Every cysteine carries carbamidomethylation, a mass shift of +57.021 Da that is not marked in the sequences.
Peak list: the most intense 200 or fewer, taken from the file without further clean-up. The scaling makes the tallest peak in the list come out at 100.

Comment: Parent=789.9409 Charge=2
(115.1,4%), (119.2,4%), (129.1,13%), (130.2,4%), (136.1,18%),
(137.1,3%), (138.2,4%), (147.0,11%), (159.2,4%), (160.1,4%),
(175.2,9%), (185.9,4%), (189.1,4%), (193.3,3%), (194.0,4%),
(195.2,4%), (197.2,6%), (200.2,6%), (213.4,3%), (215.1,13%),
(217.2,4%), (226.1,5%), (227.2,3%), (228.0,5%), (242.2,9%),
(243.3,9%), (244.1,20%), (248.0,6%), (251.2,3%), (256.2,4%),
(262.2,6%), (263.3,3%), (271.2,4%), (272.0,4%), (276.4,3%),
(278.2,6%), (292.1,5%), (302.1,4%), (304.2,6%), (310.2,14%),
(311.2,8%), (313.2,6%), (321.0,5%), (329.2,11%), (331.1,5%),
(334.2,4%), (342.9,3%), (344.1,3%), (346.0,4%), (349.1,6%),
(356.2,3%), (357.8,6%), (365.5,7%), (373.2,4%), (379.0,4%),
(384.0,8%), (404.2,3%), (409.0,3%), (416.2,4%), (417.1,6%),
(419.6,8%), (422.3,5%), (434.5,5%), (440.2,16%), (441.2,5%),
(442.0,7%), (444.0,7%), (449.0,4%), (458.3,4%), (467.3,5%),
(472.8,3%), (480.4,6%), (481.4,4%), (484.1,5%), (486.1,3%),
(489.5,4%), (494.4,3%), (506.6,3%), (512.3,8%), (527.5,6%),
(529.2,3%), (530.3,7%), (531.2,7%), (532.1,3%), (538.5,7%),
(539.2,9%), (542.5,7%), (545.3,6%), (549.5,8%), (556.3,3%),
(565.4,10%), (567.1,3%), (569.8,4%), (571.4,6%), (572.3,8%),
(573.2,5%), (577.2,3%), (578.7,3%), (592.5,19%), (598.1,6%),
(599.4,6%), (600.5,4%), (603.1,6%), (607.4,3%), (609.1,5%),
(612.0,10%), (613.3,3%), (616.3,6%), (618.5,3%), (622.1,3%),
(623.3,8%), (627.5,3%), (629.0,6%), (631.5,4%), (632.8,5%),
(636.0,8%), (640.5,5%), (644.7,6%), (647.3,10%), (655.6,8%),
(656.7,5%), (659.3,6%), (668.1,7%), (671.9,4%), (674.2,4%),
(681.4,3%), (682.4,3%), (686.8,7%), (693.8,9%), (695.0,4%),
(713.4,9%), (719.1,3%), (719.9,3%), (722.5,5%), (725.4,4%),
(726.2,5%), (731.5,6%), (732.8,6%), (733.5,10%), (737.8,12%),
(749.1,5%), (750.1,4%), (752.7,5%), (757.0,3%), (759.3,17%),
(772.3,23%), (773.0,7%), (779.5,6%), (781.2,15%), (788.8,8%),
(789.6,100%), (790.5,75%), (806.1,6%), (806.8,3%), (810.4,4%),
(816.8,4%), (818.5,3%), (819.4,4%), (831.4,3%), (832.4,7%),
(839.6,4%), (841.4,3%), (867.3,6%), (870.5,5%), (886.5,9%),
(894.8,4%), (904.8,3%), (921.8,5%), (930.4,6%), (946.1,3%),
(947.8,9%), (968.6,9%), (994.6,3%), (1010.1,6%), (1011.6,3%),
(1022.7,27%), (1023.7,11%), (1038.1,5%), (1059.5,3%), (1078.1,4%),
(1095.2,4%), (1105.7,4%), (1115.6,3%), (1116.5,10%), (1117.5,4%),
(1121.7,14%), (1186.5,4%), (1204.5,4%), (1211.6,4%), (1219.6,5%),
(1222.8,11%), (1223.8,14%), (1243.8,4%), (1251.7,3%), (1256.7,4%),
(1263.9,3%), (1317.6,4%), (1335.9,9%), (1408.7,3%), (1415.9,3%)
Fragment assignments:
m/z 129.1: y1-H2O
m/z 136.1: Imm-Y
m/z 147.0: y1
m/z 244.1: b2
m/z 310.2: y2
m/z 329.2: a3
m/z 440.2: b4-H2O
m/z 458.3: b4
m/z 565.4: y5
m/z 612.0: y11(2+)
m/z 781.2: precursor-H2O(2+)
m/z 886.5: b8
m/z 1022.7: y9
m/z 1023.7: y9 13C
m/z 1121.7: y10
m/z 1222.8: y11
m/z 1251.7: b12-H2O
m/z 1335.9: y12
Proposed peptide: ENITVTDIKGVVYK
Confidence in the match: near certain, 99%
Also possible: none found
Calculated monoisotopic mass: 1577.8665 Da
Precursor error: +0.5 ppm
Backbone bonds with an ion: 8 of 13

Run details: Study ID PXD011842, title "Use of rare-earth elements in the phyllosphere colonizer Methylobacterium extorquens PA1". The sample was sourced from Methylorubrum extorquens PA1. Recorded for this sample: strain: PA1; material: bacterial cells. Proteolytic enzyme: trypsin. Recorded with HCD fragmentation (instrument: Orbitrap Fusion). Fragments were measured at unit resolution, so match them within 0.5 m/z.